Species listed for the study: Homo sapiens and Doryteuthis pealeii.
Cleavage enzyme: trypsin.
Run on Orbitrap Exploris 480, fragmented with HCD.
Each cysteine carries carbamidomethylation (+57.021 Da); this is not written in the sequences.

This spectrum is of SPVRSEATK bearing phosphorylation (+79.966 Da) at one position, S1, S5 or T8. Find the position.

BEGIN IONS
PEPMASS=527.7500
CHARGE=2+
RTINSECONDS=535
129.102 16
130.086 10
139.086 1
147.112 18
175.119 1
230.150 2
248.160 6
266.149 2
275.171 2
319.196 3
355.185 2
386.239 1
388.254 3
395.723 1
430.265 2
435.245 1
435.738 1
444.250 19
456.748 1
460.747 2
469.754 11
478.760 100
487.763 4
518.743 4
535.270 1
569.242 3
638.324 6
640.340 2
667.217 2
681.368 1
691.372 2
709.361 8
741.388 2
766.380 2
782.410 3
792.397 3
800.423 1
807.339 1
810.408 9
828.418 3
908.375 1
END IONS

S1 accounts for y8 2+ at 444.250, y5 at 535.270 and y6 at 691.372, which S5 cannot do. y2 at 248.160, y3 at 319.196 and y8 2+ at 444.250 can be matched with the modification on S1, but not with it on T8. The location is S1: S(ph)PVRSEATK.

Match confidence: secure, 99%
Annotated peaks: y1 +K = 147.112; y2 +T = 248.160; y3 +A = 319.196; y5 +SE = 535.270; y6 +R = 691.372; y7 2+ +V = 395.723; y8 2+ +P = 444.250; b7 = 807.339; y1-H2O = 129.102; y1-NH3 = 130.086; y2-H2O = 230.150; y8-H2O 2+ = 435.245; y8-NH3 2+ = 435.738; b3-H3PO4 = 266.149; b6-H3PO4 = 638.324; b7-H3PO4 = 709.361; b7-H3PO4 2+ = 355.185; b8-H3PO4 = 810.408; p-H3PO4 2+ = 478.760; p-H2O 2+ = 518.743; int(PVRSEA) = 640.340